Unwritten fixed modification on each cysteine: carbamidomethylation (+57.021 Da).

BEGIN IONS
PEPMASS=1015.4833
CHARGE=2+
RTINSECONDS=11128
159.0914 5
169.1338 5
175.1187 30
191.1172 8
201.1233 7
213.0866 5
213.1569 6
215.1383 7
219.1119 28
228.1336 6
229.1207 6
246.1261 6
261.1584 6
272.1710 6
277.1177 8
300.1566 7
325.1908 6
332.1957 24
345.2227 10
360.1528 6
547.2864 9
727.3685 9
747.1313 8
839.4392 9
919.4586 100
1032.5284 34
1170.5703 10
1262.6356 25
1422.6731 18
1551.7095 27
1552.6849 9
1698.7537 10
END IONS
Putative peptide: AFLFECTELPQFSDAVR (probable)
Error: -4.7 ppm | Matched intensity: 74% | Bonds covered: 10 of 16 | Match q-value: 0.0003 | Measured neutral mass: 2028.952 Da | Residues the ladder does not order: A1-F2, T7-E8, P10-F12, S13-D14, A15-V16
Fragment assignments: 175.1187 -> y1+ | 191.1172 -> a2+ | 219.1119 -> b2+ | 261.1584 -> int FL | 277.1177 -> int FE | 332.1957 -> b3+ | 345.2227 -> y3+ | 547.2864 -> y5+ | 919.4586 -> y8+ | 1032.5284 -> y9+ | 1262.6356 -> y11+ | 1422.6731 -> y12+ | 1551.7095 -> y13+ | 1698.7537 -> y14+

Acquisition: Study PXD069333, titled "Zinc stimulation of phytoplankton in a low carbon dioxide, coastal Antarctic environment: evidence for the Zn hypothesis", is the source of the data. The proteins had been digested by trypsin. Instrument | Orbitrap Fusion.